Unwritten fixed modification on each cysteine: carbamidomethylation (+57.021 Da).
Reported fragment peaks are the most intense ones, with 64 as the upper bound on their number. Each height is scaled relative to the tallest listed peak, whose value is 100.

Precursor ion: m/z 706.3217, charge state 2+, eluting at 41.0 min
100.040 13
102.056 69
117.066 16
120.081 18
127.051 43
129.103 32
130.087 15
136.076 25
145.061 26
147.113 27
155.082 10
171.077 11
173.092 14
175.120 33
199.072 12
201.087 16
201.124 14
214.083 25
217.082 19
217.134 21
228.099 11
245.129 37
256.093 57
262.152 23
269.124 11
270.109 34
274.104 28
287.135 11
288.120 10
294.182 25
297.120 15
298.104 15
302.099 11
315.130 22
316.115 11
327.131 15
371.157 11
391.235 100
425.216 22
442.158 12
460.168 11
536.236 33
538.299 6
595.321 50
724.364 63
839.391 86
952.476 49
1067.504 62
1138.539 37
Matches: {"GSEADIDEGLYSR": 0.99}
Modified residues: none; Monoisotopic mass: 1410.6263 Da; Mass error: +1.8 ppm; Share of listed intensity explained: 65%; Cleavages seen: 11 of 12; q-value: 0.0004; From protein: Ubiquitin-like modifier-activating enzyme 1 (UBA1, A0A9L0SGW6); Measured neutral mass: 1410.629 Da; Specificity: one end was not made by the enzyme; Residues the ladder does not order: G1-S2
Labelled peaks: imm E 102.056; a2 117.066; b2-H2O 127.051; imm Y 136.076; b2 145.061; internal-EA-CO 173.092; y1 175.120; internal-SE-H2O 199.072; internal-EA 201.087; internal-SE 217.082; b3-H2O 256.093; y2 262.152; internal-SEA-H2O 270.109; b3 274.104; internal-SEA 288.120; internal-EAD-H2O 298.104; internal-DEG 302.099; internal-EAD 316.115; b4-H2O 327.131; y3 425.216; b5-H2O 442.158; b5 460.168; y4 538.299; y5 595.321; y6 724.364; y7 839.391; y8 952.476; y9 1067.504; y10 1138.539

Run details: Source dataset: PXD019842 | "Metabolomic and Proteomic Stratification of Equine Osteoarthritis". Species: Equus caballus. The sample: material: synovial fluid; extract: ProteoMiner depleted. Protein digestion was performed with trypsin. Mass spectrometer used: Q Exactive.